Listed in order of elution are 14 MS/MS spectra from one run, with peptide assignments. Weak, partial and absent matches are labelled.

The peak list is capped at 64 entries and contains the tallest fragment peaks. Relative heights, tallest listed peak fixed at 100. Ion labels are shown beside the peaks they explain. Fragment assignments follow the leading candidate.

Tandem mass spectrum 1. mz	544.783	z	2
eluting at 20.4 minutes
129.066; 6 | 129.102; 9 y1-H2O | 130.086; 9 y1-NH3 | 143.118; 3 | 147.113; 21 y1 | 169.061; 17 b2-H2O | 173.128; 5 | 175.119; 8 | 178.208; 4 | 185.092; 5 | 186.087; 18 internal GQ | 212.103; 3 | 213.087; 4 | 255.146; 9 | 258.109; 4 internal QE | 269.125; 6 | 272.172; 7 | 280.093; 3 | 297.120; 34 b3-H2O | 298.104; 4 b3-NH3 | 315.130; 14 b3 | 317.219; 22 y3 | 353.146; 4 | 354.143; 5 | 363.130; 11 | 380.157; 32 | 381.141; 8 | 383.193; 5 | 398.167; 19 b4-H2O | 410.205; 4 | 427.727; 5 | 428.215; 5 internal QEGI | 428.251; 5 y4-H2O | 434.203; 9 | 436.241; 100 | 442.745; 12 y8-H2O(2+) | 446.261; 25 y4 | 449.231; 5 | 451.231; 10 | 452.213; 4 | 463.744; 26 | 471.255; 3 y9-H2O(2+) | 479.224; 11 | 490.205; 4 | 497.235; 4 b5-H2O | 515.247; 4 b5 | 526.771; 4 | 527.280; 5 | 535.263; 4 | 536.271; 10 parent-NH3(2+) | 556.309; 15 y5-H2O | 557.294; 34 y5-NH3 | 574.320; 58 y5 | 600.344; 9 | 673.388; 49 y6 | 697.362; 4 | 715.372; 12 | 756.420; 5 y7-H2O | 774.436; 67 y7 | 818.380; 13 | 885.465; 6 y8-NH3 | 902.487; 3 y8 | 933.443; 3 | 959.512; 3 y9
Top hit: EGQTVQEGIK, probability 99%

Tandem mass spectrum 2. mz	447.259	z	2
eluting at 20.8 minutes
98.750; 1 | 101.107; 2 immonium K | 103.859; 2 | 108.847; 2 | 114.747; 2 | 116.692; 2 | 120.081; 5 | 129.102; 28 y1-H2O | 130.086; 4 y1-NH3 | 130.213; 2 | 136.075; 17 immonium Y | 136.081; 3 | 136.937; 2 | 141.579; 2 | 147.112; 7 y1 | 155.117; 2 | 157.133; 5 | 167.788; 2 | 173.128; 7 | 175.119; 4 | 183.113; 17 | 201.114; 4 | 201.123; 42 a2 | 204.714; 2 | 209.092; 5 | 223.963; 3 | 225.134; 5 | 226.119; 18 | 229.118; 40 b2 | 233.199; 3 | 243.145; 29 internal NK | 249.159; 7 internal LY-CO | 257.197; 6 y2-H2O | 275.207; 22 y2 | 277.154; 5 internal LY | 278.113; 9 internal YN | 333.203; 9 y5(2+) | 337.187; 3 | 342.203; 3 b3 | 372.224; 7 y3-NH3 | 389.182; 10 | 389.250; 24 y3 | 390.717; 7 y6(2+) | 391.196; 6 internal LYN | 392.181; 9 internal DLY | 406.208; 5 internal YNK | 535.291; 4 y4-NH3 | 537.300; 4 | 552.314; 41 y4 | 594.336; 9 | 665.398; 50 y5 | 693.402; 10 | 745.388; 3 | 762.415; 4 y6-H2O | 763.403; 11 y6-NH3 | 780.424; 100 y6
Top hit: IDLYNKK, probability 85%; else LDLYNKK, probability 15%

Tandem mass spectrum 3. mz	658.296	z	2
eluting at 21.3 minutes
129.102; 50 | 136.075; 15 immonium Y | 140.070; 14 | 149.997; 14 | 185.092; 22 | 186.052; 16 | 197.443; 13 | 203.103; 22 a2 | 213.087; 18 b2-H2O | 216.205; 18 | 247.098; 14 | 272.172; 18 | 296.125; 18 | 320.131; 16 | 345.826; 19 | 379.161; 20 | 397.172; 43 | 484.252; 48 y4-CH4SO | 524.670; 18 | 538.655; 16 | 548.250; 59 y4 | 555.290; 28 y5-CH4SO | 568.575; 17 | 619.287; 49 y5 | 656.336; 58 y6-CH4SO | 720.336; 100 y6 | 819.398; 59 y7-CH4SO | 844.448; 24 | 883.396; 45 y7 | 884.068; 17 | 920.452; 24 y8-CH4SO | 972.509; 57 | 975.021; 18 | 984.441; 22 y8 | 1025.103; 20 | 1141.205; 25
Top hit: ETTTYTAPEM(+15.99)R, probability 99%

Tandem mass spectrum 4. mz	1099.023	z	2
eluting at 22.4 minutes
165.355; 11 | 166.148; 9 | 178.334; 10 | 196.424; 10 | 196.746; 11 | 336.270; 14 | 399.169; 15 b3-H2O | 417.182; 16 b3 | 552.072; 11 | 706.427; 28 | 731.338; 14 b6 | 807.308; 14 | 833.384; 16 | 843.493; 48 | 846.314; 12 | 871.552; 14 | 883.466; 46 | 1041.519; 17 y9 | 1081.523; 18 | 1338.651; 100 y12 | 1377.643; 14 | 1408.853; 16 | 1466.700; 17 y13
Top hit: (+42.01)-M(+15.99)NLSNLQPAEGSTHNQNKR, probability 60%; else none of these, probability 40%

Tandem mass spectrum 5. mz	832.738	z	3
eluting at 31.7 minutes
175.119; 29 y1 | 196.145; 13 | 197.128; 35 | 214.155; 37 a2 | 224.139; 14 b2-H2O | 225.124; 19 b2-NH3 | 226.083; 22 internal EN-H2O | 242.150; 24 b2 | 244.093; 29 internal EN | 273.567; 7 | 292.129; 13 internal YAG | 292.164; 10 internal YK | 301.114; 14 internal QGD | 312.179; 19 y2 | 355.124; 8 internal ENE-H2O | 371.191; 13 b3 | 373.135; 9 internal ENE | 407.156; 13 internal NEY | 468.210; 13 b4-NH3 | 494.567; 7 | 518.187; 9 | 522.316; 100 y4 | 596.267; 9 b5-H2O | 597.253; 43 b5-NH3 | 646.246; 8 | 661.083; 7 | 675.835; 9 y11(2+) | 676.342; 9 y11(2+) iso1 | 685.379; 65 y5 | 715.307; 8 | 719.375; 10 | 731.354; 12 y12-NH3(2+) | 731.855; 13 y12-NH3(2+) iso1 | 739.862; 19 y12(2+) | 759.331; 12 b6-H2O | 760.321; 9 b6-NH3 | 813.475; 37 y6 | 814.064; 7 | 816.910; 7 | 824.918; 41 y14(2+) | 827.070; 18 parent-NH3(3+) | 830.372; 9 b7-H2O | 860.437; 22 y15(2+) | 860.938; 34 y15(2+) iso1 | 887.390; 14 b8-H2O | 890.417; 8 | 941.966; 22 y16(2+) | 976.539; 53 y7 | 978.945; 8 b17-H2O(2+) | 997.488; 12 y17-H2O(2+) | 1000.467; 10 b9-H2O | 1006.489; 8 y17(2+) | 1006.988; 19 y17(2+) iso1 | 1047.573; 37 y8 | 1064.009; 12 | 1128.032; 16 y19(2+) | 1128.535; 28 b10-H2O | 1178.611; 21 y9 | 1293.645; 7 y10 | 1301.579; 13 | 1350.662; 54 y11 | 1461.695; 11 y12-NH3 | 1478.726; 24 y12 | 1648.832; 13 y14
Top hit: QLENEYAGIQGDMAYKYPIHR, probability 99%

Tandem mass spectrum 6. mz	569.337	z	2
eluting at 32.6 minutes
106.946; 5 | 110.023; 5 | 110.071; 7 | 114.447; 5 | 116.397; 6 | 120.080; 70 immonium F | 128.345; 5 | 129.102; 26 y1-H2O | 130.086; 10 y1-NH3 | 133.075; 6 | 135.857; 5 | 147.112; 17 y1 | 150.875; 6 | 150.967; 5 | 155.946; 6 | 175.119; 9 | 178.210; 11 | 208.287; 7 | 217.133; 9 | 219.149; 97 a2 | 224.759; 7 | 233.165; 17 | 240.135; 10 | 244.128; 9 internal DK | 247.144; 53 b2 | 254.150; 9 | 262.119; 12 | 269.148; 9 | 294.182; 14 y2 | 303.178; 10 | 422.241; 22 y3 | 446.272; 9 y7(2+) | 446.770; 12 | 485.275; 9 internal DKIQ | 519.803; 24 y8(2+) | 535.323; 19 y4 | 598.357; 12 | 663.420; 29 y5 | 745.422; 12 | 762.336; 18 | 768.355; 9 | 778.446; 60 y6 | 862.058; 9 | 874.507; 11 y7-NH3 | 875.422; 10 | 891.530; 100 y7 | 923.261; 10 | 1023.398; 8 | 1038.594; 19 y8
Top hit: VFLDKIQFK, probability 99%

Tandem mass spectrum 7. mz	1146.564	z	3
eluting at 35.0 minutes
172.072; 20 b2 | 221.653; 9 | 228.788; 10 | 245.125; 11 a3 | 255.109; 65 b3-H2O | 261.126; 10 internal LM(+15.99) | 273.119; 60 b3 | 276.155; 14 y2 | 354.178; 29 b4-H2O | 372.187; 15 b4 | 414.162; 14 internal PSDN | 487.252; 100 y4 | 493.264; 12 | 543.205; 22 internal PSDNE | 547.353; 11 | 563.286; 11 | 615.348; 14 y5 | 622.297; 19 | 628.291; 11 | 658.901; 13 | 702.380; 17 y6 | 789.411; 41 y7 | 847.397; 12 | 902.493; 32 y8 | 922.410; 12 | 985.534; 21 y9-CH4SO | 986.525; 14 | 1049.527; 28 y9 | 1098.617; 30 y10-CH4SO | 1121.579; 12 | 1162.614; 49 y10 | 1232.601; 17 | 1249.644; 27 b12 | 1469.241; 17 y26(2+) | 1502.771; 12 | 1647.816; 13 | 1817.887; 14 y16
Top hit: GNTVENASIIHIQNEPSDNEILM(+15.99)LSSKPNEK, probability 90%

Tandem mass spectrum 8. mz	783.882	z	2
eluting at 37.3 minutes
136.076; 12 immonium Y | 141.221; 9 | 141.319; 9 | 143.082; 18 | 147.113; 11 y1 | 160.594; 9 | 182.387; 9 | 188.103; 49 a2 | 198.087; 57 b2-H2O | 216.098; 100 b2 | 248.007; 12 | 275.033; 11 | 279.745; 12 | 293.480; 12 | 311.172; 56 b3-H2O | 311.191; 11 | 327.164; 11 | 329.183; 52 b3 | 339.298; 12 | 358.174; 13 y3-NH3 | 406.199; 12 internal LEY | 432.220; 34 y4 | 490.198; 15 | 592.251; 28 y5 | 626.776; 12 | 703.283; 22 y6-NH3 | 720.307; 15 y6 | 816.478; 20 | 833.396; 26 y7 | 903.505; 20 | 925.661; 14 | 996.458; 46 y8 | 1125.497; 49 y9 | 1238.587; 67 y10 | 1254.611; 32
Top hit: NTILEYLQC(+57.02)GNNK, probability 99%

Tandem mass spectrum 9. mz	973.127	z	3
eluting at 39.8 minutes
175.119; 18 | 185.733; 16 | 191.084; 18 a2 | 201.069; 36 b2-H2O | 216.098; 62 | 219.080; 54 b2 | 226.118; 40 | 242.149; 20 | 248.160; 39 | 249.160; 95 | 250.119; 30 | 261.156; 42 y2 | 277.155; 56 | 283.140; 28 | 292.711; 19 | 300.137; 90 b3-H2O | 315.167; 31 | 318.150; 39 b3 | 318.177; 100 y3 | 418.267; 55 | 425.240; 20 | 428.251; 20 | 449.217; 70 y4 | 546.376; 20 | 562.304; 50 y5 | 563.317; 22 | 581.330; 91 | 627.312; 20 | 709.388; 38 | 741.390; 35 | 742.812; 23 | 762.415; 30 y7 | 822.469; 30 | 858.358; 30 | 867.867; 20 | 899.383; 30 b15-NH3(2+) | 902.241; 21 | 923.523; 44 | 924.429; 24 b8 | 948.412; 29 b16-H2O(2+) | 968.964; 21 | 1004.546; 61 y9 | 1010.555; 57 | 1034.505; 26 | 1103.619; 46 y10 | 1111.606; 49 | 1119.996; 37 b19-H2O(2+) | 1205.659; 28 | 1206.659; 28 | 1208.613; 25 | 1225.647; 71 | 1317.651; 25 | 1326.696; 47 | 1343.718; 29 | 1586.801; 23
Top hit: MSVLNQNHNM(+15.99)FDEHTVLETVLMGNK, probability 90%
Likely interfering peptide: YLTNVLM(+15.99)HSLQNYTNTSTIQYGLTK, 3+, precursor 973.82. Ions: y2 248.160, b2 277.155, y4 418.267, y5 581.330, y6 709.388, y7 822.469, y8 923.523, y9 1010.555, y10 1111.606, y11 1225.647, y12 1326.696

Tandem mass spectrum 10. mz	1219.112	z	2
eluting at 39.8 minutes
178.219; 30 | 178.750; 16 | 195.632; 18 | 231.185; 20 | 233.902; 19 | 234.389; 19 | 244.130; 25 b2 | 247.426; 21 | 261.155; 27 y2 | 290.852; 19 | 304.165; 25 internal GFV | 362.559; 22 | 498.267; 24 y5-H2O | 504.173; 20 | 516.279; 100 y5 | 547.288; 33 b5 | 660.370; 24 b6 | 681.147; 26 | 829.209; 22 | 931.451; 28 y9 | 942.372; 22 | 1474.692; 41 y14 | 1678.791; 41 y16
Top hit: DKGFVIVGFPANNFASQEPGTNK, probability 90%

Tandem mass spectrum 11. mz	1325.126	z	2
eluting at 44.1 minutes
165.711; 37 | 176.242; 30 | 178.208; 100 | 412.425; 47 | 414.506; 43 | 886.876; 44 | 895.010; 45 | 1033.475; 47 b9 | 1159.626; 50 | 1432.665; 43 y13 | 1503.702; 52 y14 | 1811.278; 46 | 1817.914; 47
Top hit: HTESGNFFLLAGPC(+57.02)AIEGEEMALR, probability 60%; else none of these, probability 40%

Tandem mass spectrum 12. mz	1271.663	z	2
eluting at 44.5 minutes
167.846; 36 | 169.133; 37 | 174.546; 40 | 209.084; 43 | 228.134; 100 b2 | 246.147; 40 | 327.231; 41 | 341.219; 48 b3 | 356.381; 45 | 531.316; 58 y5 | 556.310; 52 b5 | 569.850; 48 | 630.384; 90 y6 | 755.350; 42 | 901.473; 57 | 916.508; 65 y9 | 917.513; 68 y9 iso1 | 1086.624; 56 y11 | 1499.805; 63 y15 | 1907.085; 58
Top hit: LNLNTMELNGQVEGITGQVGDIVK, probability 90%

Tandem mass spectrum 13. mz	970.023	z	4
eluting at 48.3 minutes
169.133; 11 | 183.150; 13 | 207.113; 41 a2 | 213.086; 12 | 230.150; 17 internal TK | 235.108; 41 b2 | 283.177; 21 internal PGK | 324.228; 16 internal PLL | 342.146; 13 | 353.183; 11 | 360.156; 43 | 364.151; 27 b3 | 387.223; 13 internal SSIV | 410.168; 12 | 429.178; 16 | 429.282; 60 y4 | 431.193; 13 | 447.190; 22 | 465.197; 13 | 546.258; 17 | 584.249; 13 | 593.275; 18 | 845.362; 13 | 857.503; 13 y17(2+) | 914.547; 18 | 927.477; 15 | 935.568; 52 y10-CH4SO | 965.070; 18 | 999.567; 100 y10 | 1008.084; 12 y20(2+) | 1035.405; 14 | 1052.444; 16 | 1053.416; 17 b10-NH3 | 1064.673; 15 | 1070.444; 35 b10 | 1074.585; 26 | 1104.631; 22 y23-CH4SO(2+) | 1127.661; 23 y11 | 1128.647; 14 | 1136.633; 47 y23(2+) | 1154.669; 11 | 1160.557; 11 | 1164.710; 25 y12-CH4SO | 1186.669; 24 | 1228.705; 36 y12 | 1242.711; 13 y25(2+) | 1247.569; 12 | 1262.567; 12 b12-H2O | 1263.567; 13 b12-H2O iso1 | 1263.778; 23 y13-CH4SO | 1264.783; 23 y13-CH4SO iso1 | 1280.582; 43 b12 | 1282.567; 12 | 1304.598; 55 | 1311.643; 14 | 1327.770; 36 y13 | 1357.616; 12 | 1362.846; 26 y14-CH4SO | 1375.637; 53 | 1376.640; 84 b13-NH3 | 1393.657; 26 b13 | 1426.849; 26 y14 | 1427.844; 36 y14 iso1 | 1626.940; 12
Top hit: SFEFTNTGDAPLLIVGAESTLSSIVVTKPAAAIM(+15.99)PGKK, probability 90%

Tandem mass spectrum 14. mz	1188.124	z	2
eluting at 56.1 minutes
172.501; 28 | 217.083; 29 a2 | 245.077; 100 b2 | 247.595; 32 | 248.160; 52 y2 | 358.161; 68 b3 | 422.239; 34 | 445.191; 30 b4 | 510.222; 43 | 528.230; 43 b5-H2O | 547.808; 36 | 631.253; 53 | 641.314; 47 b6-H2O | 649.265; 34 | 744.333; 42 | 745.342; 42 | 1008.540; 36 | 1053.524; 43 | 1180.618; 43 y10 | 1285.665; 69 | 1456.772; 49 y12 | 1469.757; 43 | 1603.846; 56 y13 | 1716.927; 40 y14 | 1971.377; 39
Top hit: DELSTLLFYIKDINYDLATK, probability 90%

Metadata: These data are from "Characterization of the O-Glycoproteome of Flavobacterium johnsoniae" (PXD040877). The sample under study is from Flavobacterium johnsoniae UW101. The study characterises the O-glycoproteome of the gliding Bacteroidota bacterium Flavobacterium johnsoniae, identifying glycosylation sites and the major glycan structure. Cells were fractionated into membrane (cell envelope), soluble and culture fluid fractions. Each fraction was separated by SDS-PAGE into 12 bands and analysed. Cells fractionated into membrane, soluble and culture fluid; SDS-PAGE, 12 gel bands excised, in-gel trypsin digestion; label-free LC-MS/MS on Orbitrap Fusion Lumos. Experimental condition: strain: UW101; extract: SDS-PAGE gel bands, trypsin digest. Digestion was done with trypsin. Acquisition instrument: Orbitrap Fusion Lumos.